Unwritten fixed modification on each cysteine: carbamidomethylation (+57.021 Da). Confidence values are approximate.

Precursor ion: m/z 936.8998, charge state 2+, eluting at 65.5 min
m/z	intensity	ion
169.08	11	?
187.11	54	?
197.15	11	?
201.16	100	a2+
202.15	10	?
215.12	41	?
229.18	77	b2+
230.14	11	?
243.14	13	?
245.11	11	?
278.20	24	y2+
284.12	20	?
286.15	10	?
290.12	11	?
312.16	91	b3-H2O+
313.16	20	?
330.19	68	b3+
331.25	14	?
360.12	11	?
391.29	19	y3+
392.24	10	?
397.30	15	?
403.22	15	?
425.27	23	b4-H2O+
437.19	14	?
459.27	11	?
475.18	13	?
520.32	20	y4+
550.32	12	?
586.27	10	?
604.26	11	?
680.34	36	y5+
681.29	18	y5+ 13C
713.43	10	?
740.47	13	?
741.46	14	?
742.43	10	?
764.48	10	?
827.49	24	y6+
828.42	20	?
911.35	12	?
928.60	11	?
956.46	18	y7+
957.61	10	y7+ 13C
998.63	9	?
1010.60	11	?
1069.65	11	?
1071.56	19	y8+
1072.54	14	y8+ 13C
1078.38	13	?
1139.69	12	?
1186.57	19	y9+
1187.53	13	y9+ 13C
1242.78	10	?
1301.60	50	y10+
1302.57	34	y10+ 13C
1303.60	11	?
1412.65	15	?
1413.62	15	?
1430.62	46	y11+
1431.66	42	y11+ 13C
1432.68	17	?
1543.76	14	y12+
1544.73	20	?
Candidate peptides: {"DLTLEDDDEFCELMK": "99%"}
Formula: C78H121N17O32S2
Precursor error: +2.4 ppm
Explained intensity: 56%
From protein: Clu domain-containing protein (Tb08.4A8.470, Q57UX4)
Measured neutral mass: 1871.785 Da

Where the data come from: The sample originates from Trypanosoma brucei. The study asks how the organizer protein RESC14 shapes protein interactions within the RNA editing substrate binding complex in Trypanosoma brucei mitochondria. RESC6 and RESC8 were TurboID-tagged in a RESC14 RNAi background, biotinylated mitochondrial proteins were pulled down with streptavidin, and the parental 29-13 cells served as the negative control. The sample: strain: procyclic form 29-13; material: mitochondrial extract; extract: streptavidin pulldown of biotinylated proteins; genotype: RESC8-TurboID, RESC14 RNAi. Digestion: trypsin. The instrument in this experiment was Orbitrap Fusion Lumos; ions were fragmented by HCD. Fragments were measured at unit resolution, so match them within 0.5 m/z.